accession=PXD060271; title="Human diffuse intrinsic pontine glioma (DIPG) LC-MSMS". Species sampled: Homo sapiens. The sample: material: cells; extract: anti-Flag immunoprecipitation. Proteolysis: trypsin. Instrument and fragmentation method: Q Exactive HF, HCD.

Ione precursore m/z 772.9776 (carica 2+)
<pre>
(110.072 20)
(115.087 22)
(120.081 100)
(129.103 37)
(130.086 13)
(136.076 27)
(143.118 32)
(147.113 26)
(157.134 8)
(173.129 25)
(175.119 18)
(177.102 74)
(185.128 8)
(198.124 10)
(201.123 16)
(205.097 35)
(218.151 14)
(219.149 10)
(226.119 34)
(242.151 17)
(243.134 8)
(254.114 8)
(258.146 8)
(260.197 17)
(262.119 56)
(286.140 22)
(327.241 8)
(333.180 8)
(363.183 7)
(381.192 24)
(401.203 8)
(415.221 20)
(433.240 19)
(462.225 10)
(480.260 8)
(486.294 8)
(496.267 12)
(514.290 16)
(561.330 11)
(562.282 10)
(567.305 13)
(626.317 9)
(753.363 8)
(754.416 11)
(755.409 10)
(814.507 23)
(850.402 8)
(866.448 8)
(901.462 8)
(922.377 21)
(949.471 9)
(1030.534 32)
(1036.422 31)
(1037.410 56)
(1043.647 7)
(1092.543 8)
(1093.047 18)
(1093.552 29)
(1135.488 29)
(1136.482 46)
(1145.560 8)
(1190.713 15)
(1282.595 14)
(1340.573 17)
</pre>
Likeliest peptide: ALGIFTKPSLSAVLK
Assignment confidence: high, 99%
Modified residues: none; Theoretical neutral mass: 1543.9338 Da; Taxon: Homo sapiens; Residues the ladder does not order: A1-L2, T6-K7, P8-V13
Annotated peaks:
* 147.113 = y1
* 260.197 = y2
* 814.507 = y8
* 1043.647 = y10
* 1190.713 = y11
* 185.128 = b2
* 242.151 = b3
* 129.103 = y1-H2O
* 130.086 = y1-NH3
* 157.134 = a2
* 120.081 = imm F